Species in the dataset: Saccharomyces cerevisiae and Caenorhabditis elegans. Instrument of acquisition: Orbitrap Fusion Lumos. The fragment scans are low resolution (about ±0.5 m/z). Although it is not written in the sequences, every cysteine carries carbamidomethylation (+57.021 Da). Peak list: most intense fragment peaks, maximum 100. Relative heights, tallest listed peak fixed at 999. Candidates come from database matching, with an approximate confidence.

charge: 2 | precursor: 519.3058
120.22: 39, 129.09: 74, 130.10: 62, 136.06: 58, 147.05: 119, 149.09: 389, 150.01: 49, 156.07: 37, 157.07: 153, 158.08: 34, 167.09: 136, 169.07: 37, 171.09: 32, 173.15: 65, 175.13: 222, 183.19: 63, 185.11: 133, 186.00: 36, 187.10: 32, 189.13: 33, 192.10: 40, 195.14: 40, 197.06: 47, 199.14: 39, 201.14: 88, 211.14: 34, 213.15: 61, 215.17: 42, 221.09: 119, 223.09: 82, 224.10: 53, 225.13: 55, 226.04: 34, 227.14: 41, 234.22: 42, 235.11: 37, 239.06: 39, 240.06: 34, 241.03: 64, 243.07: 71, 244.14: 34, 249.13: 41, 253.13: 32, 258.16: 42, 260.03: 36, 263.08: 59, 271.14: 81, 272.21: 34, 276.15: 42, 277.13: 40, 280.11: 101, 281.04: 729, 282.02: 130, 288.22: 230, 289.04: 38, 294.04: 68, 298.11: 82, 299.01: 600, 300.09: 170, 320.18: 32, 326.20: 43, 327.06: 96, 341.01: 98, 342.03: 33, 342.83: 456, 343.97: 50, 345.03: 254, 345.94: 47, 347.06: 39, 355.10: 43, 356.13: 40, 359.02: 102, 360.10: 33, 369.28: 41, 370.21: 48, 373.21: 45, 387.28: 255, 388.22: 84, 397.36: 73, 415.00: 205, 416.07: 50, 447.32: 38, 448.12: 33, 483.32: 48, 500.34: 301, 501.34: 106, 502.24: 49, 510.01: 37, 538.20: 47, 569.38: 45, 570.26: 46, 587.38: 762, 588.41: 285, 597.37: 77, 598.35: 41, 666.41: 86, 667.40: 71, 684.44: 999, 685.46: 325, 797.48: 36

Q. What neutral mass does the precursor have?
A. 1036.597 Da, where the mass equals 2 times (m/z − 1.00728).

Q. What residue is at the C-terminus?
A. R = arginine.

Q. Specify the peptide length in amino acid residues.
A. Its length is 9 residues.

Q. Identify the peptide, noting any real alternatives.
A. [Dehydrated]-EELPSLVLR
How sure: 0.99
Competing matches: none found

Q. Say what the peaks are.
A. y1+ +R at 175.13, y2+ +L at 288.22, y3+ +V at 387.28, y4+ +L at 500.34, y5+ +S at 587.38, y6+ +P at 684.44, y6++ at 342.83, y7+ +L at 797.48, b2+ +[Dehydrated]-EE at 241.03, b5+ +LPS at 538.20, y1-H2O+ at 157.07, y2-NH3+ at 271.14, y3-H2O+ at 369.28, y3-NH3+ at 370.21, y4-NH3+ at 483.32, y5-H2O+ at 569.38, y6-H2O+ at 666.41, b2-H2O+ at 223.09, a2+ at 213.15, a3+ at 326.20, y3+ 13C at 388.22, y4+ 13C at 501.34, y5+ 13C at 588.41, y6+ 13C at 685.46

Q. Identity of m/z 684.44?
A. Ion: y6+. m/z: 684.44. Corresponds to the last 6 residues (PSLVLR), charge 1+.

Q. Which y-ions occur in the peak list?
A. y1, y2, y3, y4, y5, y6 and y7.

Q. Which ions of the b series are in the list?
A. b2 and b5.

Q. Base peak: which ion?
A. You are looking at y6+ at m/z 684.44, which corresponds to the last 6 residues (PSLVLR), charge 1+.